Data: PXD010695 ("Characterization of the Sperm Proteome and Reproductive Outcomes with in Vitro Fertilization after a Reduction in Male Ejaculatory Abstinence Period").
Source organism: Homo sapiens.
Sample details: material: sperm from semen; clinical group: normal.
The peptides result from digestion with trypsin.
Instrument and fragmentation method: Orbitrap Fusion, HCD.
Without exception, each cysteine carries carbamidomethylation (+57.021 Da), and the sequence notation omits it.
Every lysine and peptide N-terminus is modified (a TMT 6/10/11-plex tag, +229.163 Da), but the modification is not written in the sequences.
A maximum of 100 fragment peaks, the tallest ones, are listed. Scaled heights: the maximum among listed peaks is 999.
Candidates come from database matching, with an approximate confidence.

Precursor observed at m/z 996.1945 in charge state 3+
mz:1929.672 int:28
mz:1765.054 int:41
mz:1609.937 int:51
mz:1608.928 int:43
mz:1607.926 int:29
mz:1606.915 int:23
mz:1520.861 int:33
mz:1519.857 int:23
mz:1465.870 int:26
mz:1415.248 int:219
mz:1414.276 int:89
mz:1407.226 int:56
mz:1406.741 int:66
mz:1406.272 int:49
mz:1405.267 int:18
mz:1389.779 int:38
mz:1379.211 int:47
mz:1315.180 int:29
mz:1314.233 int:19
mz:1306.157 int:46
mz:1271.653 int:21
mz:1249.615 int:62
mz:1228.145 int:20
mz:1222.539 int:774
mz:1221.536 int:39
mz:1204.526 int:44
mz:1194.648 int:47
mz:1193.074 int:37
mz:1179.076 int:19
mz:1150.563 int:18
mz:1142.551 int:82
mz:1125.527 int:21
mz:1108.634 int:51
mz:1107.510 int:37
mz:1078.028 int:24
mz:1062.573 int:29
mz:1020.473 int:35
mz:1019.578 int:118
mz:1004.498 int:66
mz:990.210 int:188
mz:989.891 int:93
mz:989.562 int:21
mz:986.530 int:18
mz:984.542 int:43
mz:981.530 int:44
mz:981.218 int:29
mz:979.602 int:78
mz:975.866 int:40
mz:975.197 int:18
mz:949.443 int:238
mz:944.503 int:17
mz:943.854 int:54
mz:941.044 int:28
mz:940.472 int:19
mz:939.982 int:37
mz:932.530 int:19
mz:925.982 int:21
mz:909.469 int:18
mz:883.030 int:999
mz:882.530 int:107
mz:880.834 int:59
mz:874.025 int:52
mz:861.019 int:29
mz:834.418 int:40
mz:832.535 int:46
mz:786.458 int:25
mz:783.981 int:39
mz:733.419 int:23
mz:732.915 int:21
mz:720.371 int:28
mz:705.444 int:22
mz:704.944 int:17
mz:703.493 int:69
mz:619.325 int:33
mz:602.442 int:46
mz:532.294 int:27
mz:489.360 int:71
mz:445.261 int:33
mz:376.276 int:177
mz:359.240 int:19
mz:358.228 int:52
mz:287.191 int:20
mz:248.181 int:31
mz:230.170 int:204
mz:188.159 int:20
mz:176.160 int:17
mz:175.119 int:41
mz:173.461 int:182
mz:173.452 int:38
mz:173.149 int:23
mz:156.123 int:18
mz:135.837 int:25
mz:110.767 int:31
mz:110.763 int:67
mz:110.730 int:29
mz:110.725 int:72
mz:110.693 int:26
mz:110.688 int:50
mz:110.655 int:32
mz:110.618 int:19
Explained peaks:
  883.030 y(11)²⁺
  1222.539 b(11)
  949.443 b(8)
  230.170 cleaved tag
  376.276 y(1)
  1019.578 y(14)²⁺
  1142.551 b(18)²⁺
  979.602 y(6)
  489.360 y(2)
  703.493 y(4)
  1004.498 b(16)²⁺
  1249.615 b(20)²⁺
  358.228 b(2)
  874.025 y(11)-H2O²⁺
  1108.634 y(7)
  602.442 y(3)
  1306.157 b(21)²⁺
  832.535 y(5)
  1204.526 b(11)-H2O
  1765.054 y(11)
  834.418 b(7)
  783.981 y(9)²⁺
  1193.074 b(19)²⁺
  1107.510 b(10)
  939.982 b(15)²⁺
  1020.473 b(9)
  445.261 b(3)
  619.325 b(5)
  1315.180 y(20)²⁺
  720.371 b(6)
  532.294 b(4)
  786.458 int. PTTKE
  1078.028 b(17)²⁺
  1228.145 y(18)²⁺
  287.191 b(1)
Proposed sequence: GASSSTNDASDPTTKEFETLIK
Confidence: 90%
Competing matches: none
Mods: only the fixed ones | Monoisotopic mass: 2985.5751 Da | Precursor error: -4.5 ppm | Share of listed intensity explained: 58% | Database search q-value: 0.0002 | Source protein: Carboxypeptidase D (CPD, O75976) | Measured neutral mass: 2985.562 Da